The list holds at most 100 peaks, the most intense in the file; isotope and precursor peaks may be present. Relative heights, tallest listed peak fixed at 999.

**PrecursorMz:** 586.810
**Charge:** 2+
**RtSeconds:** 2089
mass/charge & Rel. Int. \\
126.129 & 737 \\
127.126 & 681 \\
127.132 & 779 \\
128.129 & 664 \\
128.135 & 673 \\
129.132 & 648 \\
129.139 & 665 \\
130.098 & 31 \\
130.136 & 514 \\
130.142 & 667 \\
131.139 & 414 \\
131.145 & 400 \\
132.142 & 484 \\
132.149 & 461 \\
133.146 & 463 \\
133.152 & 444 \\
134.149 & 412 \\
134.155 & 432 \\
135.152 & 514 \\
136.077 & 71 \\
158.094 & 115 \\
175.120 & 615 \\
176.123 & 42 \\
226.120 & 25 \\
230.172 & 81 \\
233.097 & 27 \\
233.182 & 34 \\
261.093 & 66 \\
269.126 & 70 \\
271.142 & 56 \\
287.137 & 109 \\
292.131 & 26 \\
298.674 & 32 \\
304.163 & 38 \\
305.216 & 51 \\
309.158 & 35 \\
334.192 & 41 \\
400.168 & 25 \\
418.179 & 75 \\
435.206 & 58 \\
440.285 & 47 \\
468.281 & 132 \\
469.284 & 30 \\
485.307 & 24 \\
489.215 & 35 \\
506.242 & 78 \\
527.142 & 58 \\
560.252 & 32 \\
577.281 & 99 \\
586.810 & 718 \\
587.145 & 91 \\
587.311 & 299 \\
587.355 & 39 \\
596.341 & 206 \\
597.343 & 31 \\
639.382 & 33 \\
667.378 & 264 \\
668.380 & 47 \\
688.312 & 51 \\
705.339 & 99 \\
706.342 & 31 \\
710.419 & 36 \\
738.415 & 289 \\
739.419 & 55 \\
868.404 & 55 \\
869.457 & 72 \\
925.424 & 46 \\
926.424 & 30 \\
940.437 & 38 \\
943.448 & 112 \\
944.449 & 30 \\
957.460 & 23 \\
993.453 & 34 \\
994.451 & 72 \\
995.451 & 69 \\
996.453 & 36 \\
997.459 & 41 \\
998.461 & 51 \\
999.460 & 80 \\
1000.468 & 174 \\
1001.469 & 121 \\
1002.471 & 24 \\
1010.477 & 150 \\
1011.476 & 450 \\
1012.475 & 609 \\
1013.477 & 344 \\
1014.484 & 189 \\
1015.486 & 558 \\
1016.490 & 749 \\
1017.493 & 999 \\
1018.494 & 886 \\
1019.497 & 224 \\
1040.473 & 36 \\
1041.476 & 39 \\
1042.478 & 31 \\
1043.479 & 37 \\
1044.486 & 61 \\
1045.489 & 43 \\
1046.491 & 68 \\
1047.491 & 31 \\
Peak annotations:
| m/z | ion |
|---|---|
| 175.12 | y1 +R |
| 304.16 | y2 +E |
| 435.21 | y3 +M |
| 506.24 | y4 +A |
| 577.28 | y5 +A |
| 705.34 | y6 +Q |
| 468.28 | b1 +[+304.2071]-Y |
| 596.34 | b2 +Q |
| 667.38 | b3 +A |
| 738.42 | b4 +A |
| 869.46 | b5 +M |
| 158.09 | y1-17 |
| 287.14 | y2-17 |
| 418.18 | y3-17 |
| 489.22 | y4-17 |
| 560.25 | y5-17 |
| 688.31 | y6-17 |
| 440.29 | a1 |
| 639.38 | a3 |
| 710.42 | a4 |
| 586.81 | parent^2 |
| 271.14 | QAA internal |
| 136.08 | Y immonium |
| 305.22 | intact tag |
| 126.13 | tag reporter |
| 127.13 | tag reporter |
| 127.13 | tag reporter |
| 128.13 | tag reporter |
| 128.14 | tag reporter |
| 129.13 | tag reporter |
| 129.14 | tag reporter |
| 130.14 | tag reporter |
| 130.14 | tag reporter |
| 131.14 | tag reporter |
| 131.15 | tag reporter |
| 132.14 | tag reporter |
| 132.15 | tag reporter |
| 133.15 | tag reporter |
| 133.15 | tag reporter |
| 134.15 | tag reporter |
| 134.16 | tag reporter |
| 135.15 | tag reporter |
| 176.12 | y1 iso1 |
| 469.28 | b1 iso1 |
| 587.31 | parent^2 iso1 |
| 597.34 | b2 iso1 |
| 668.38 | b3 iso1 |
| 706.34 | y6 iso1 |
| 739.42 | b4 iso1 |
Putative IDs:
  [+304.2071]-YQAAMER (high, 99%)
Modified residues: a TMTpro tag on the N-terminus | Chemical formula: C44[13C]7H82N12[15N]2O15S | Calculated monoisotopic mass: 1171.5980 Da | Backbone bonds with an ion: 6 of 6 | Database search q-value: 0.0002 | Protein's organism: Mus musculus | Observed mass: 1171.605 Da | Residues whose order the peaks leave open: none

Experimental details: Origin (species): Mus musculus. The study examines how protein solubility in mouse cerebellum changes with age, profiling soluble and insoluble (insolubilome) tissue fractions. Samples were pooled in one 18-plex TMT set, and each run is one basic pH reverse phase fraction of that pooled mix. The sample: run type: fraction series; material: cerebellum; fraction: 54. Proteins were subjected to digestion with trypsin. Acquisition details: instrument Orbitrap Exploris 480, fragmentation HCD.